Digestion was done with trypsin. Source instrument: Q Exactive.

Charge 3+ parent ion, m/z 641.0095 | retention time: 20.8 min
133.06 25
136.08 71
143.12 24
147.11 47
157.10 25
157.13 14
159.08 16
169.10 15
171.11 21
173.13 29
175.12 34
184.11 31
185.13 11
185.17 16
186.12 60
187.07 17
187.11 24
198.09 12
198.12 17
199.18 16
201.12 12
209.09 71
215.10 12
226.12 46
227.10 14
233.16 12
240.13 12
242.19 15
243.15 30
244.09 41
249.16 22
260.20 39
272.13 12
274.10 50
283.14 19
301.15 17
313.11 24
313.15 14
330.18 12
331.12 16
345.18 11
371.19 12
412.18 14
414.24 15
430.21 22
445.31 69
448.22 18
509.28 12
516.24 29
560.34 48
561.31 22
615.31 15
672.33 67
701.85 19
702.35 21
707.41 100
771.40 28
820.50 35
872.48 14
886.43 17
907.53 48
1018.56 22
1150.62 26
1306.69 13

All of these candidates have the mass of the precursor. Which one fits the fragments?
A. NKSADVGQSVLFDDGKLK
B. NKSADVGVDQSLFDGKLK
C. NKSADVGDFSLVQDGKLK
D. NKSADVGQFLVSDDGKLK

B
The b and y ions that match come to 11 for A, 16 for B, 10 for C and 11 for D.

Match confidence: 0.99
Ions assigned: y1 at 147.11; int(VG) at 157.10; int(SA) at 159.08; int(SL-CO) at 173.13; int(GK) at 186.12; int(AD) at 187.07; int(DV-CO) at 187.11; int(SL) at 201.12; int(DV) at 215.10; b2-NH3 at 226.12; y2-H2O at 242.19; b2 at 243.15; int(DQ) at 244.09; y2 at 260.20; int(DVG) at 272.13; int(SAD) at 274.10; int(DGK) at 301.15; int(DQS-H2O) at 313.11; b3-NH3 at 313.15; b3 at 330.18; int(DQS) at 331.12; int(DVGV) at 371.19; int(DGKL) at 414.24; y4 at 445.31; int(FDGK) at 448.22; b5 at 516.24; y5 at 560.34; b6 at 615.31; b7 at 672.33; y6 at 707.41; b8 at 771.40; y7 at 820.50; b9 at 886.43; y8 at 907.53; y9-NH3 at 1018.56; y10 at 1150.62; y12 at 1306.69